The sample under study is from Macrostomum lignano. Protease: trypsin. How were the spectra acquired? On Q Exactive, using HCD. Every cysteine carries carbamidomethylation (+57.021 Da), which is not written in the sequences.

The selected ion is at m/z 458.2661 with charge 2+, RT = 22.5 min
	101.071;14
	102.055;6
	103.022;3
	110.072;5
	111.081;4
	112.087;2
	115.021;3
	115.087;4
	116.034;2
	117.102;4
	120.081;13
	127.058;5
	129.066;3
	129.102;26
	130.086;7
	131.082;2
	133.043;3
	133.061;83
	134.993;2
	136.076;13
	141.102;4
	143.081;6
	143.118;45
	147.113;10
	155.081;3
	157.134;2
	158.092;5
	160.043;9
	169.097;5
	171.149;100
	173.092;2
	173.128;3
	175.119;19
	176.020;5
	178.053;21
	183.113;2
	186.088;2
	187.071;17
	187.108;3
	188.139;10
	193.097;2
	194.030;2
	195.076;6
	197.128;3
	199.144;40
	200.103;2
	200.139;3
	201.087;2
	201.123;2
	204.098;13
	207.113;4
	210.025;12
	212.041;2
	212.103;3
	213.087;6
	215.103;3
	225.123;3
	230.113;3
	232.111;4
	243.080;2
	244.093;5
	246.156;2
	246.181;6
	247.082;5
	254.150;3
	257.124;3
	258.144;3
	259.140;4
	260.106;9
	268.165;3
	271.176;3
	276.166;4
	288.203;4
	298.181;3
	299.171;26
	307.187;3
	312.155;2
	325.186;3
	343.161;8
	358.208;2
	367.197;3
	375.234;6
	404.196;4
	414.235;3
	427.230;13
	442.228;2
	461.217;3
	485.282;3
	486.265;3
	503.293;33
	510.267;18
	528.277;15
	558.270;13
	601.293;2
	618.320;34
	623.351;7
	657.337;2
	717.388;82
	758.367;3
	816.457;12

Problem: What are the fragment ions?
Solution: 171.149 [a2] | 717.388 [y6] | 199.144 [b2] | 618.320 [y5] | 503.293 [y4] | 175.119 [y1] | 101.071 [imm Q] | 816.457 [y7] | 343.161 [int. VDQ] | 375.234 [y3] | 158.092 [y1-NH3] | 276.166 [y2] | 259.140 [y2-NH3] | 486.265 [y4-NH3] | 485.282 [y4-H2O] | 358.208 [y3-NH3] | 442.228 [int. VVDQ] | 112.087 [imm R-NH3] | 601.293 [y5-NH3]

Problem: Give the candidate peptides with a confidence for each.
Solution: VVVDQVTR
ID confidence: very high
Probably mixed in: VCVPGPCK/2 at m/z 458.72, with 147.113 [y1] | 260.106 [b2] | 404.196 [y3] | 461.217 [y4] | 558.270 [y5] | 657.337 [y6]